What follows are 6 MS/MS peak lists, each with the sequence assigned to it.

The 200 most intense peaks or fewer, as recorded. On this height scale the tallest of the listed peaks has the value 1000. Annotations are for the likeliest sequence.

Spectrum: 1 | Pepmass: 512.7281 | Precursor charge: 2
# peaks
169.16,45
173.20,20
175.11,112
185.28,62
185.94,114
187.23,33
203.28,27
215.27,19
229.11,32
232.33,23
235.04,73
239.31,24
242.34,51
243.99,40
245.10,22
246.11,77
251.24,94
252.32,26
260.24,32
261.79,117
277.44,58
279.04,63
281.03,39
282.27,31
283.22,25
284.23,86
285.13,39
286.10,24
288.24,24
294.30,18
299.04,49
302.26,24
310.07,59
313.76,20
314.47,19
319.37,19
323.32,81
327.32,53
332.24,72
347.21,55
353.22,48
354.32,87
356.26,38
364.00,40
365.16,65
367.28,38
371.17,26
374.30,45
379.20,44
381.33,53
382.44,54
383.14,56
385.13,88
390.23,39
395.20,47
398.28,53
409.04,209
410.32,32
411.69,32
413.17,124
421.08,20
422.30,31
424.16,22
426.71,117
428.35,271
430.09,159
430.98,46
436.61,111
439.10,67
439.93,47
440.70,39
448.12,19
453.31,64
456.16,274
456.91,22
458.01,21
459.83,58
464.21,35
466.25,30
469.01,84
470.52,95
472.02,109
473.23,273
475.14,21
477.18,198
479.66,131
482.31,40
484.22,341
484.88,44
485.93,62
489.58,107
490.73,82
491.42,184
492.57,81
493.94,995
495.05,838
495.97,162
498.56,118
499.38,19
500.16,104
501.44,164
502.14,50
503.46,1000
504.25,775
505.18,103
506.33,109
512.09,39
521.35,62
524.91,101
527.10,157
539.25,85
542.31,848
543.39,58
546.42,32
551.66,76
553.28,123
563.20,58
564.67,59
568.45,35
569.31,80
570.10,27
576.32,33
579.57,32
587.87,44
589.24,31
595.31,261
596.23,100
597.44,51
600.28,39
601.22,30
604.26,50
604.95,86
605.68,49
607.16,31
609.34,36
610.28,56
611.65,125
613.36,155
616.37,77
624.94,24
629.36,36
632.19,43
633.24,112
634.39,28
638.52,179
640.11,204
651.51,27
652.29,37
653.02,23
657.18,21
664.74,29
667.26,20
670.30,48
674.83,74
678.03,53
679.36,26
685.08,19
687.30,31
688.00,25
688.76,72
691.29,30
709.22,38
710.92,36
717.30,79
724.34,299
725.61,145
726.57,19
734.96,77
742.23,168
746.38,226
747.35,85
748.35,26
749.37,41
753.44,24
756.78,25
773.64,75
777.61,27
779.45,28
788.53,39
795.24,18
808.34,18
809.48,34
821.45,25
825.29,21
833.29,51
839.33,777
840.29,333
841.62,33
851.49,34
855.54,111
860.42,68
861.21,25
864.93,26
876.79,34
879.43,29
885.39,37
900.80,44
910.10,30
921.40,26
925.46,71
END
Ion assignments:
| m/z | ion |
|---|---|
| 175.11 | y1 |
| 185.94 | b2 |
| 246.11 | y2 |
| 409.04 | y3 |
| 430.09 | b4 |
| 430.98 | b4+i |
| 503.46 | precursor-18^2 |
| 595.31 | y4 |
| 596.23 | y4+i |
| 724.34 | y5 |
| 833.29 | b7-17 |
| 839.33 | y6 |
| 840.29 | y6+i |
Suggested sequence: NADEWYAR (99%)
Elemental formula: C45H61N13O15 | Monoisotopic mass: 1023.4410 Da | Order not shown by the fragments: N1-A2

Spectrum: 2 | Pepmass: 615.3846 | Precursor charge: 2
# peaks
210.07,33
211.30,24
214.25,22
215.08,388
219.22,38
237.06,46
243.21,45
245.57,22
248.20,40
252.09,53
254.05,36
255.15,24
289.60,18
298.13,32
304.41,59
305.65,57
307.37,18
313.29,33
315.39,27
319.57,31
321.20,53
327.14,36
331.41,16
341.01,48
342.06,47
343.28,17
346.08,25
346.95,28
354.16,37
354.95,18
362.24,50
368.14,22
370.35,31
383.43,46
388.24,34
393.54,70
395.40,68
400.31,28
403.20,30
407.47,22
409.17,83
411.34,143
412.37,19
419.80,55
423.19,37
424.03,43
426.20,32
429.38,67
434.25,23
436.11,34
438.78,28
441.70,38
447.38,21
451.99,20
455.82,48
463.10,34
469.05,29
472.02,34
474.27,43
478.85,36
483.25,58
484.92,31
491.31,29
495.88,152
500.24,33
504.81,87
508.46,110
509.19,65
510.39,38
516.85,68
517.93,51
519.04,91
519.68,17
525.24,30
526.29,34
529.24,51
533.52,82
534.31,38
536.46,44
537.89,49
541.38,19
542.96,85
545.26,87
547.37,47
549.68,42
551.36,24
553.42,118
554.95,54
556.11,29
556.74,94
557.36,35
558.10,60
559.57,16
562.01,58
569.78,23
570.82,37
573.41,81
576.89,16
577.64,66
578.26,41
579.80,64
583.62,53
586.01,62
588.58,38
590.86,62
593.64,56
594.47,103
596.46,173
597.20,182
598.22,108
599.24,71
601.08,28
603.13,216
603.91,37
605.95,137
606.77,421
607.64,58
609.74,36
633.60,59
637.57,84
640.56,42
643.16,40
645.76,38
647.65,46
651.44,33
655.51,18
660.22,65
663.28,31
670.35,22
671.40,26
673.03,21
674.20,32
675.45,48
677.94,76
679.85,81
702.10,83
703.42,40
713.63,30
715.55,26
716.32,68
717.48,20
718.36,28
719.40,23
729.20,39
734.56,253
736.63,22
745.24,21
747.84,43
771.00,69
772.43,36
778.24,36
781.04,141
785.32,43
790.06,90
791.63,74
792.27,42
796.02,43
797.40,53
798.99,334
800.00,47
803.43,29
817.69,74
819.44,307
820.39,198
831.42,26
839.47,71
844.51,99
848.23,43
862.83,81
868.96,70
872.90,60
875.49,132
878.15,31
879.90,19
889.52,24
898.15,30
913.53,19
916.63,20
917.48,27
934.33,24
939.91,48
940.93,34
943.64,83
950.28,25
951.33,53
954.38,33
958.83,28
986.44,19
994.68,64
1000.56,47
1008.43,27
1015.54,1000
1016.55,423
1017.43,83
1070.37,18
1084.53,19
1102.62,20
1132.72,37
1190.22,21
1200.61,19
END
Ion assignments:
| m/z | ion |
|---|---|
| 215.08 | y2 |
| 411.34 | y4 |
| 412.37 | y4+i |
| 423.19 | b4-18 |
| 508.46 | b10^2 |
| 606.77 | precursor-18^2 |
| 819.44 | b8 |
| 820.39 | b8+i |
| 917.48 | y9 |
| 1015.54 | b10 |
| 1016.55 | b10+i |
Suggested sequence: KALQPAPIPVPV (85%)
Elemental formula: C59H100N14O14 | Monoisotopic mass: 1228.7543 Da | Order not shown by the fragments: K1-L3, Q4-I8, P9-V10, P11-V12

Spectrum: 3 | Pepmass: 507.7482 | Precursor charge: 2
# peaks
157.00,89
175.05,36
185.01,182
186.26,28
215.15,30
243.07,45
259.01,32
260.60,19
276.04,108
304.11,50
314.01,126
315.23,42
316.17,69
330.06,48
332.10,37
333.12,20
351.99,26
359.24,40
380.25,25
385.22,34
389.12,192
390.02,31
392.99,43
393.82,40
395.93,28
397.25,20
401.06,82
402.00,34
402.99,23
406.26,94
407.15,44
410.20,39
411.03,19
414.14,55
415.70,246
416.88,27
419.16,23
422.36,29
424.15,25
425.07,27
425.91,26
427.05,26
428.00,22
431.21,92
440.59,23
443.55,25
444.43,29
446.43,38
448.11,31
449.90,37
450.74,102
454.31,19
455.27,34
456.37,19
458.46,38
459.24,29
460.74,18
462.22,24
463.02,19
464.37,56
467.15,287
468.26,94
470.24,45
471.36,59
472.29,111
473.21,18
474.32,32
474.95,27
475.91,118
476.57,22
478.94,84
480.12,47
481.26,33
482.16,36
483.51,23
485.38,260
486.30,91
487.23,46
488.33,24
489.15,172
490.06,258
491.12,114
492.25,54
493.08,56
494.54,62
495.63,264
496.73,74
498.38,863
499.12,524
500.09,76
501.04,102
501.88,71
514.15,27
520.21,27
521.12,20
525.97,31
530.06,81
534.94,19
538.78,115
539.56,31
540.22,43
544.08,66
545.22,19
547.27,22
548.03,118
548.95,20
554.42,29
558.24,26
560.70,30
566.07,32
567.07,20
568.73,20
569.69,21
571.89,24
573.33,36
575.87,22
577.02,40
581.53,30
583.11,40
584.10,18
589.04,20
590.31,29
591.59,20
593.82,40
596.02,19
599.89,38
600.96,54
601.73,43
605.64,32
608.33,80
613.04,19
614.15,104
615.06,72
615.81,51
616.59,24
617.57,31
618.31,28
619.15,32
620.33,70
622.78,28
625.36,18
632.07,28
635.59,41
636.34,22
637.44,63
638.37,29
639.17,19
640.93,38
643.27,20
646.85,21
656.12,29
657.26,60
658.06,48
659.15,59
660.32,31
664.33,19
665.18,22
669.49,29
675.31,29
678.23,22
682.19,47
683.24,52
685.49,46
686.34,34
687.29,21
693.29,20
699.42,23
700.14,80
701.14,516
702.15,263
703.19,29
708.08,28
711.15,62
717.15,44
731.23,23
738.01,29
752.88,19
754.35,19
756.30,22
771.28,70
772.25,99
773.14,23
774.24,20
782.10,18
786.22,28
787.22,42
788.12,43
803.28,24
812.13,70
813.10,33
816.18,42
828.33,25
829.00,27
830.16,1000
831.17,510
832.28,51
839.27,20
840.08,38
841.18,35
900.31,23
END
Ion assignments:
| m/z | ion |
|---|---|
| 157.00 | a2 or y1-18 |
| 175.05 | y1 |
| 185.01 | b2 |
| 304.11 | y2 |
| 314.01 | b3 |
| 401.06 | b4 |
| 415.70 | y6^2 |
| 467.15 | y3 |
| 468.26 | y3+i |
| 472.29 | y7^2 |
| 498.38 | precursor-18^2 |
| 530.06 | b5-18 |
| 548.03 | b5 |
| 548.95 | b5+i |
| 614.15 | y4 |
| 701.14 | y5 |
| 702.15 | y5+i |
| 830.16 | y6 |
| 831.17 | y6+i |
Suggested sequence: ALESFYER (99%)
Elemental formula: C46H67N11O15 | Monoisotopic mass: 1013.4818 Da | Order not shown by the fragments: none

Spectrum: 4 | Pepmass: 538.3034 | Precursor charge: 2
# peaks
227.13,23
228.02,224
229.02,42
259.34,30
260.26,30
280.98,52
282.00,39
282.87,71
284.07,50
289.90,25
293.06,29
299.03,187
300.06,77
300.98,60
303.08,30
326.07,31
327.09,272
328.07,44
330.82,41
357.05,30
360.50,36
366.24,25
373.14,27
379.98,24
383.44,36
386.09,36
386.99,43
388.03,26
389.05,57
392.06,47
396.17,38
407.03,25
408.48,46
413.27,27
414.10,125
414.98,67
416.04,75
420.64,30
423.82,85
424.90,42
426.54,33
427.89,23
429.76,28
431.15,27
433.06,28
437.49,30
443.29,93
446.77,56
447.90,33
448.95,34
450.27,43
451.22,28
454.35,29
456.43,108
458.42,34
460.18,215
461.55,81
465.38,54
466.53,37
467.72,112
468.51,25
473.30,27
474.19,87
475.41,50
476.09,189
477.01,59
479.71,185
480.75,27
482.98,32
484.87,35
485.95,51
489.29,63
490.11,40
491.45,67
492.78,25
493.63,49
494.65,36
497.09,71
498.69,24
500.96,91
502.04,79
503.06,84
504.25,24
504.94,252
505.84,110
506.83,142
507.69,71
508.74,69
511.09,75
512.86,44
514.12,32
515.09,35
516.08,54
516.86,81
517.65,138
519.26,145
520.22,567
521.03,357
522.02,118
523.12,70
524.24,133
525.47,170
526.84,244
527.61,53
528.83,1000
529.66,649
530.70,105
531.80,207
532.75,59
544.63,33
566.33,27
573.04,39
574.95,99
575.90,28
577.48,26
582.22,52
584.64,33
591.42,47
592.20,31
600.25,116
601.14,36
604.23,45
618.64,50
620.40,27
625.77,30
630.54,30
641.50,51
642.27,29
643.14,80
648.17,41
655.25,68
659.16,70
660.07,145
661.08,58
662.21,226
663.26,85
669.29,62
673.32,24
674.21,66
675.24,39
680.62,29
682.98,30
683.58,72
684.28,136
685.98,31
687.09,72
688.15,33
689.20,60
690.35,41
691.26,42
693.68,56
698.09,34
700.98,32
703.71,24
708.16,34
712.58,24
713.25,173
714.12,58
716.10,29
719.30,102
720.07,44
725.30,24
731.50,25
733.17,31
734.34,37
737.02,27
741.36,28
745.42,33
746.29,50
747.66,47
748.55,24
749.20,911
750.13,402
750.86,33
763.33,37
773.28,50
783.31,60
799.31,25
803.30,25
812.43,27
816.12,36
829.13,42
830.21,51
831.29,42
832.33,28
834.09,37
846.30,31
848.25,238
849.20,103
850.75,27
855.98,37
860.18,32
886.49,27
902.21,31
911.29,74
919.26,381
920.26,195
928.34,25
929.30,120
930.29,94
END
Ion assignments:
| m/z | ion |
|---|---|
| 228.02 | b3 |
| 299.03 | a4 |
| 327.09 | b4 |
| 389.05 | y3 |
| 414.10 | b5 |
| 460.18 | y9^2 |
| 476.09 | y4 |
| 477.01 | y4+i |
| 528.83 | precursor-18^2 |
| 600.25 | b7 |
| 601.14 | b7+i |
| 662.21 | y6 |
| 663.26 | y6+i |
| 749.20 | y7 |
| 750.13 | y7+i |
| 848.25 | y8 |
| 849.20 | y8+i |
| 919.26 | y9 |
| 920.26 | y9+i |
| 929.30 | b10 |
Suggested sequence: GVAVSSVSEIK (99%)
Elemental formula: C46H82N12O17 | Monoisotopic mass: 1074.5921 Da | Order not shown by the fragments: G1-V2, S6-V7, E9-I10

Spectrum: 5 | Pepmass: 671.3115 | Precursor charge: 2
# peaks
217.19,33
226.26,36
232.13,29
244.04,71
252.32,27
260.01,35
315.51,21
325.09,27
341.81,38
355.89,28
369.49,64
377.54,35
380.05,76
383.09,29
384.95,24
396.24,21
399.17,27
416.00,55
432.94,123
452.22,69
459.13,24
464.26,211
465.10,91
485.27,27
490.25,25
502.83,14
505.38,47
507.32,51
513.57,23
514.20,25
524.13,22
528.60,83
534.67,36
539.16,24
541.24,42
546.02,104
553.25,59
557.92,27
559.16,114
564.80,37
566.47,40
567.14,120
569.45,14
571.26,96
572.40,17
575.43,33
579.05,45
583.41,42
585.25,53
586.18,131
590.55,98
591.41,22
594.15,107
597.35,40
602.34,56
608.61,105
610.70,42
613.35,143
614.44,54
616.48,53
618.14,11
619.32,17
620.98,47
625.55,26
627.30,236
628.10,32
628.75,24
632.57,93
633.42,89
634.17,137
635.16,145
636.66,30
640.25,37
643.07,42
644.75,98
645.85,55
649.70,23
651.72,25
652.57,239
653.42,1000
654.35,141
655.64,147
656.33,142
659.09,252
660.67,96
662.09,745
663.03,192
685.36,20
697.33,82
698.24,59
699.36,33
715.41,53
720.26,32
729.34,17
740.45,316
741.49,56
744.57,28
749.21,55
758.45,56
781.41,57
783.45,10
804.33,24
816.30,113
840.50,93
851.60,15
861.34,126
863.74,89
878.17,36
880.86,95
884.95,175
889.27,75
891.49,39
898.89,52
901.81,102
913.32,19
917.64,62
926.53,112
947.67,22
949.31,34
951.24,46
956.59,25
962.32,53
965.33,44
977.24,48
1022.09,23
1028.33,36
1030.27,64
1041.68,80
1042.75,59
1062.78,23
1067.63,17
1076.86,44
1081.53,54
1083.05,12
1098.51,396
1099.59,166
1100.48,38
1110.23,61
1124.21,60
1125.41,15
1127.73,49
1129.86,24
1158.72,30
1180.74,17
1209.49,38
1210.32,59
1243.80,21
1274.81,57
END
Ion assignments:
| m/z | ion |
|---|---|
| 244.04 | b2 |
| 399.17 | b4-17 |
| 464.26 | y4 |
| 465.10 | y4+i |
| 485.27 | b5-18 |
| 585.25 | b6-17 |
| 602.34 | b6 |
| 627.30 | y5 |
| 628.10 | y5+i |
| 662.09 | precursor-18^2 |
| 697.33 | b7-18 |
| 715.41 | b7 |
| 740.45 | y6 |
| 741.49 | y6+i |
| 861.34 | b8-17 |
| 926.53 | y8 |
| 1081.53 | y10-17 |
| 1098.51 | y10 |
| 1099.59 | y10+i |
Suggested sequence: NEGDSVIYSTEK (99%)
Elemental formula: C56H88N14O24 | Monoisotopic mass: 1340.6096 Da | Order not shown by the fragments: N1-E2, G3-D4, S5-V6, S9-K12

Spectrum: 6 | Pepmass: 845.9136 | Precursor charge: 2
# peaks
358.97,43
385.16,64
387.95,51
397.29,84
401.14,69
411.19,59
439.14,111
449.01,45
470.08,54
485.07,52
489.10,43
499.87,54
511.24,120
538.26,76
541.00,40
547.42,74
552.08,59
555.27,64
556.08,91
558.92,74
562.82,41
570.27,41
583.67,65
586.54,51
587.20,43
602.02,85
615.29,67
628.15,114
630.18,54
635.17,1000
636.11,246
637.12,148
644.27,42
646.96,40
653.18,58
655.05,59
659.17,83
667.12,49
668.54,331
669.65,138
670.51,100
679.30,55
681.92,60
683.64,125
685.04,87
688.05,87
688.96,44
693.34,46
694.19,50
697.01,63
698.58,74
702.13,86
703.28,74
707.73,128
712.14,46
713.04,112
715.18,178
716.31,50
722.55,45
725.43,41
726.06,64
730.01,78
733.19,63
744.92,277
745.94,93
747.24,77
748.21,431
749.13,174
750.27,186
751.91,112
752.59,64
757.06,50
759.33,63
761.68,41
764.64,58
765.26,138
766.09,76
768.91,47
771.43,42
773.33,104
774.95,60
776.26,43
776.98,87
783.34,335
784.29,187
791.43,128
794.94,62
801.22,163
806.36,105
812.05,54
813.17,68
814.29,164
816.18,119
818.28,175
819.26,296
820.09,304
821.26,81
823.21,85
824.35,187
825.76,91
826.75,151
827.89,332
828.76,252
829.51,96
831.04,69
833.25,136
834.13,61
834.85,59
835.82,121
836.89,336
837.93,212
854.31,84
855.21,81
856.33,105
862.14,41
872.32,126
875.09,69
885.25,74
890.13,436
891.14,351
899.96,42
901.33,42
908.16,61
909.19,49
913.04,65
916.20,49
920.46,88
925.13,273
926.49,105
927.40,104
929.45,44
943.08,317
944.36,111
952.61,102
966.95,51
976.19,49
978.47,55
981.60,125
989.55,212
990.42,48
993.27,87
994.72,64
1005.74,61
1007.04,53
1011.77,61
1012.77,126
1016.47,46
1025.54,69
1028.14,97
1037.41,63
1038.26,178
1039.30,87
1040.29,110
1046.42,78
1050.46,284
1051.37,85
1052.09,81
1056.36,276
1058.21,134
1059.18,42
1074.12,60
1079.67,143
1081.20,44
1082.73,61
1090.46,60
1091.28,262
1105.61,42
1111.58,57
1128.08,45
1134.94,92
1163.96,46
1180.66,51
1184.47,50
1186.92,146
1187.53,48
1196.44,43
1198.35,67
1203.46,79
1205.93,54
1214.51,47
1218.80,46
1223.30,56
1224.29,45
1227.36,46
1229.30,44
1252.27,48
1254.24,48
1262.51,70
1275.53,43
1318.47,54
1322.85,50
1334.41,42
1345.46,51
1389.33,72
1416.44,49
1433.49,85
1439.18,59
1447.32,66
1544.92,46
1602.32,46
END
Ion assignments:
| m/z | ion |
|---|---|
| 470.08 | b5-18 |
| 635.17 | y5 |
| 636.11 | y5+i |
| 702.13 | b7 |
| 748.21 | y6 |
| 749.13 | y6+i |
| 783.34 | b8-18 |
| 784.29 | b8-18+i |
| 801.22 | b8 or y7-18 |
| 819.26 | y7 |
| 836.89 | precursor-18^2 |
| 854.31 | b9-18 |
| 872.32 | b9 |
| 890.13 | y8 |
| 943.08 | b10 |
| 989.55 | y9 |
| 990.42 | y9+i |
| 1056.36 | b11 |
| 1090.46 | y10 |
| 1203.46 | y11 |
| 1318.47 | y12 |
Suggested sequence: ETAADITVAALPM[Oxidation]DEK (99%)
Elemental formula: C71H119N17O28S | Monoisotopic mass: 1689.8131 Da | Order not shown by the fragments: E1-A4, P12-K16

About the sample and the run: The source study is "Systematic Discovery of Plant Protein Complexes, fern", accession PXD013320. Origin (species): Ceratopteris richardii. Digested with trypsin. Acquired on Orbitrap Fusion. MS2 resolution: low (0.5 m/z tolerance).